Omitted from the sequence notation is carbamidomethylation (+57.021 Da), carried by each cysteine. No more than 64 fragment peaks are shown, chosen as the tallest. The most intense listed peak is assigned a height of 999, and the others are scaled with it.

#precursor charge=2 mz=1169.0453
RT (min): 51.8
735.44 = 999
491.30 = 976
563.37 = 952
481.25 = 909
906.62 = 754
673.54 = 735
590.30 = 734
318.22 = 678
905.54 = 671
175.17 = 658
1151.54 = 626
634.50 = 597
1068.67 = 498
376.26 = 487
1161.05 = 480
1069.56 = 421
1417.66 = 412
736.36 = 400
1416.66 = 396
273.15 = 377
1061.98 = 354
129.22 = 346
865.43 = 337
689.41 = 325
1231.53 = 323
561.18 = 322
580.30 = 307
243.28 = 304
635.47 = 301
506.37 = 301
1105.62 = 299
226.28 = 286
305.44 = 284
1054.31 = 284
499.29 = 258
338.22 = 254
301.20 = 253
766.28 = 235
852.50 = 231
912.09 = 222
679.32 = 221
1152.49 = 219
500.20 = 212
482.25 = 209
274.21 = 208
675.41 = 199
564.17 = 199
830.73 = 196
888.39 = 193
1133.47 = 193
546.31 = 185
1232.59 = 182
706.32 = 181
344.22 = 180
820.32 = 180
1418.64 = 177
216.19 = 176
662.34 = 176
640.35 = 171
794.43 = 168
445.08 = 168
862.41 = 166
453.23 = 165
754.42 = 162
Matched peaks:
ion	m/z
y1 +R	175.17
y2 +Y	338.22
y4 +PA	506.37
y5 +G	563.37
y6 +A	634.50
y7 +T	735.44
y9 +GI	905.54
y10 +Y	1068.67
y11 +Y	1231.53
y13 +GQ	1416.66
b2 +TN	216.19
b3 +G	273.15
b4 +A	344.22
b7 +GDY	679.32
b16++	852.50
y5-NH3	546.31
b6-NH3	499.29
b7-NH3	662.34
y5 13C	564.17
y6 13C	635.47
y7 13C	736.36
y10 13C	1069.56
y11 13C	1232.59
y13 13C	1417.66
Ranking:
1. TNGAGDYNKGQYYGITAGPAYR	firm, 99%
Molecular formula: C103H149N29O34; Precursor error: -2.6 ppm; Intensity explained: 41%; Bond coverage: 14 of 21; Neutral mass: 2336.076 Da

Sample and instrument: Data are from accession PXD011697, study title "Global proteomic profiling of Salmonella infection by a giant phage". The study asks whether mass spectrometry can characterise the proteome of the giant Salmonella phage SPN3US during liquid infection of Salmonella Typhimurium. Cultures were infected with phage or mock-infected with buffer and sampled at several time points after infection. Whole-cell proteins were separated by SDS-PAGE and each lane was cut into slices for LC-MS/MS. Recorded for this sample: organism: Salmonella enterica serovar Typhimurium; material: cells; medium: M9CA medium with glucose. Enzyme: trypsin. Analysis was carried out on Orbitrap Fusion Lumos. Low-resolution MS/MS; allow 0.5 m/z on fragment masses.